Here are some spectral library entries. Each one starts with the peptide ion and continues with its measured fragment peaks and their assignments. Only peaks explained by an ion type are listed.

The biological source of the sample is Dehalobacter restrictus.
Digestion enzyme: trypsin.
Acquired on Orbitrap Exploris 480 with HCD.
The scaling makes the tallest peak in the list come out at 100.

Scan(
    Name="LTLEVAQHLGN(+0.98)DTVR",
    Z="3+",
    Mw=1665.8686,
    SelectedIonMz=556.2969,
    data=[(110.071, 65.7, "Imm-H"), (175.119, 50.8, "y1"), (187.144, 100.0, "a2"), (197.129, 29.5, "b2-H2O"), (215.139, 72.9, "b2"), (375.235, 21.7, "y3"), (456.730, 33.2, "y8²⁺"), (490.262, 29.4, "y4"), (605.814, 26.3, "y11²⁺"), (661.327, 25.5, "y12-H2O²⁺"), (662.310, 74.3, "y6"), (670.333, 24.6, "y12²⁺"), (726.876, 28.8, "y13²⁺"), (775.394, 52.7, "y7"), (912.454, 46.3, "y8"), (1111.548, 19.7, "y10")]
)
Certainty: fairly confident

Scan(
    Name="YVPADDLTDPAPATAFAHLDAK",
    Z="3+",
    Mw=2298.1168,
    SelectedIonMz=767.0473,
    data=[(110.071, 23.5, "Imm-H"), (120.081, 28.8, "Imm-F"), (129.102, 20.6, "y1-H2O"), (130.086, 9.8, "y1-NH3"), (136.076, 92.8, "Imm-Y"), (141.102, 42.8, "PA-CO internal"), (147.113, 20.5, "y1"), (169.097, 50.1, "PA internal"), (200.139, 11.7, "y2-H2O"), (201.124, 8.6, "y2-NH3"), (218.150, 41.3, "y2"), (235.144, 94.9, "a2"), (252.135, 12.6, "PAT-H2O internal"), (263.140, 19.6, "b2"), (270.146, 12.9, "PAT internal"), (284.124, 34.2, "PAD internal"), (333.177, 8.6, "y3"), (341.182, 7.5, "APAT internal"), (399.151, 55.6, "PADD internal"), (446.263, 10.9, "y4"), (487.259, 8.2, "y9²⁺"), (512.235, 29.3, "PADDL internal"), (562.299, 21.9, "y11-H2O²⁺"), (571.304, 80.4, "y11²⁺"), (583.320, 28.1, "y5"), (613.285, 14.6, "PADDLT internal"), (654.358, 27.2, "y6"), (801.426, 35.8, "y7"), (872.462, 27.1, "y8"), (973.512, 42.8, "y9"), (1019.002, 7.8, "y20²⁺"), (1027.520, 10.6, "y10-NH3"), (1044.548, 24.0, "y10"), (1123.592, 10.5, "y11-H2O"), (1141.600, 100.0, "y11"), (1212.636, 7.9, "y12"), (1309.689, 46.9, "y13"), (1424.711, 7.9, "y14")]
)
Certainty: confident

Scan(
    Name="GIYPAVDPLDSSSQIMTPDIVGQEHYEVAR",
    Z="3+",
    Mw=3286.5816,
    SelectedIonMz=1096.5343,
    data=[(136.076, 100.0, "Imm-Y"), (141.102, 10.4, "PA-CO internal"), (143.118, 17.3, "a2"), (169.097, 27.6, "PA internal"), (171.113, 11.5, "b2"), (175.119, 8.5, "y1"), (213.087, 9.4, "DP internal"), (233.096, 4.9, "MT internal"), (246.156, 7.7, "y2"), (261.123, 5.3, "YP internal"), (268.166, 17.9, "PAV internal"), (326.171, 18.0, "DPL internal"), (332.161, 7.2, "YPA internal"), (334.176, 10.4, "b3"), (345.225, 7.3, "y3"), (383.192, 64.7, "PAVD internal"), (403.233, 5.2, "a4"), (413.202, 4.4, "PLDS internal"), (431.229, 10.0, "b4"), (441.198, 6.0, "DPLD internal"), (474.269, 12.6, "y4"), (502.267, 5.1, "b5"), (544.759, 12.4, "y9²⁺"), (573.339, 8.4, "a6"), (593.331, 4.7, "PAVDPL internal"), (594.289, 6.1, "y10²⁺"), (601.334, 11.7, "b6"), (637.330, 13.4, "y5"), (650.835, 8.4, "y11²⁺"), (708.355, 14.9, "y12²⁺"), (756.875, 28.9, "y13²⁺"), (774.389, 17.5, "y6"), (807.397, 12.3, "y14²⁺"), (872.915, 5.4, "y15²⁺"), (903.432, 10.4, "y7"), (985.478, 10.8, "y27³⁺"), (1031.490, 8.5, "y8"), (1088.511, 47.9, "y9"), (1124.036, 7.2, "y20²⁺"), (1181.548, 4.7, "y21²⁺"), (1187.579, 24.9, "y10"), (1277.613, 5.3, "y23-H2O²⁺"), (1286.621, 28.7, "y23²⁺"), (1300.664, 14.8, "y11"), (1344.133, 9.1, "y24²⁺"), (1477.714, 10.8, "y27²⁺"), (1512.743, 66.5, "y13"), (1613.789, 19.8, "y14"), (1744.832, 15.6, "y15"), (1857.919, 4.5, "y16")]
)
Certainty: confident

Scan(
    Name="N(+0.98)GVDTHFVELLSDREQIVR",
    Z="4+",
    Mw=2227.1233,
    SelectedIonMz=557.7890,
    data=[(110.071, 30.5, "Imm-H"), (120.081, 18.6, "Imm-F"), (129.102, 25.0, "GV-CO internal"), (145.061, 25.0, "a2"), (157.097, 4.6, "GV internal"), (173.056, 19.0, "b2"), (175.119, 24.3, "y1"), (239.114, 14.8, "TH internal"), (244.130, 6.6, "a3"), (257.141, 3.7, "HF-CO internal"), (272.124, 5.8, "b3"), (285.135, 5.4, "HF internal"), (336.131, 7.1, "DTH-H2O internal"), (354.141, 14.6, "DTH internal"), (400.741, 23.0, "y6²⁺"), (458.254, 7.0, "y7²⁺"), (501.209, 8.6, "DTHF internal"), (501.770, 58.4, "y8²⁺"), (515.330, 4.9, "y4"), (580.985, 37.8, "y14³⁺"), (607.247, 6.1, "b6-H2O"), (614.668, 15.6, "y15³⁺"), (614.854, 42.8, "y10²⁺"), (625.258, 7.8, "b6"), (644.374, 4.6, "y5"), (653.009, 35.8, "y16³⁺"), (670.370, 7.9, "y11-H2O²⁺"), (679.375, 49.0, "y11²⁺"), (686.032, 10.7, "y17³⁺"), (705.039, 17.8, "y18³⁺"), (728.910, 59.1, "y12²⁺"), (754.315, 6.0, "b7-H2O"), (772.325, 6.4, "b7"), (793.436, 3.9, "y13-H2O²⁺"), (793.940, 4.4, "y13-H2O²⁺ M+1"), (802.444, 100.0, "y13²⁺"), (853.384, 3.6, "b8-H2O"), (870.974, 15.2, "y14²⁺"), (921.496, 4.3, "y15²⁺"), (979.011, 5.6, "y16²⁺"), (982.426, 4.9, "b9-H2O"), (985.507, 8.4, "y8-NH3"), (1000.438, 7.6, "b9")]
)
Certainty: confident